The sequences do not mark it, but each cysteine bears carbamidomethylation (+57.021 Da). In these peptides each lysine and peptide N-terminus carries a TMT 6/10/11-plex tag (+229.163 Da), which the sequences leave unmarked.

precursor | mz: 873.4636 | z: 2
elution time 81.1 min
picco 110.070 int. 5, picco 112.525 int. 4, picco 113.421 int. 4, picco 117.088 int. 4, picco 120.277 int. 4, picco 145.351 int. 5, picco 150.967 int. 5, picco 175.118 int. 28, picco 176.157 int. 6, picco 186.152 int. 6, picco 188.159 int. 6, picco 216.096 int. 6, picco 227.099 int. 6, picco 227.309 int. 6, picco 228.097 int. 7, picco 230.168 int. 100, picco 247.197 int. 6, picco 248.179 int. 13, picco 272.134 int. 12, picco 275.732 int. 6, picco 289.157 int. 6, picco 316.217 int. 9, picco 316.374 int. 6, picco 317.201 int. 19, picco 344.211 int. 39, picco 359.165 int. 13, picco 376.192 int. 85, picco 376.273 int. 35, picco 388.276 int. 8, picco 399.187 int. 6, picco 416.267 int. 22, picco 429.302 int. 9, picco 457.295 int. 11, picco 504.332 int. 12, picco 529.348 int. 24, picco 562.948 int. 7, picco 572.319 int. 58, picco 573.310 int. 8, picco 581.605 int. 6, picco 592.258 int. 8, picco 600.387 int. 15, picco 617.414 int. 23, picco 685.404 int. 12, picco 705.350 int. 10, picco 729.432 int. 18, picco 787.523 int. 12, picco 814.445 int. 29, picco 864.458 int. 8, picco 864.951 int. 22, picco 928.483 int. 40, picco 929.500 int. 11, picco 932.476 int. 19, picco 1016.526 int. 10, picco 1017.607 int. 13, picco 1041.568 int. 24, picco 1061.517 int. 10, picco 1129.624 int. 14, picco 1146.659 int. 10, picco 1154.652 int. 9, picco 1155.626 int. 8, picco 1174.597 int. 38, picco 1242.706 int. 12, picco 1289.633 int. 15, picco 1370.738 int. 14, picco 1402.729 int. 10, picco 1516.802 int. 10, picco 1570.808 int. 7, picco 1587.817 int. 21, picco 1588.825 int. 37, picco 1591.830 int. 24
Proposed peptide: NLDLENLITDSNR, 0.99
Mods: only the fixed ones; Error: -1.8 ppm; Explained intensity: 56%; Bonds covered: 11 of 12; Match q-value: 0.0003; Termini: one end was not made by the enzyme; Order not fixed by the main ion series: T9-D10
Ions assigned: y1 +R (175.12) | y2 +N (289.16) | y3 +S (376.19) | y5 +TD (592.26) | y6 +I (705.35) | y8 +NL (932.48) | y9 +E (1061.52) | y10 +L (1174.60) | y11 +D (1289.63) | b1 +N (344.21) | b2 +L (457.30) | b3 +D (572.32) | b4 +L (685.40) | b5 +E (814.45) | b6 +N (928.48) | b7 +L (1041.57) | b8 +I (1154.65) | b10 +TD (1370.74) | y2-NH3 (272.13) | y3-NH3 (359.17) | a1 (316.22) | a2 (429.30) | parent-H2O++ (864.46) | parent-NH3++ (864.95) | intact tag (230.17)

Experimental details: Species in the dataset: Homo sapiens and Mus musculus. Sample details: method: TMT isobaric labelling, high pH reversed-phase fractionation, nanoLC-MS/MS DDA; fraction: fraction 11. Digestion was done with trypsin. Fragmented by HCD.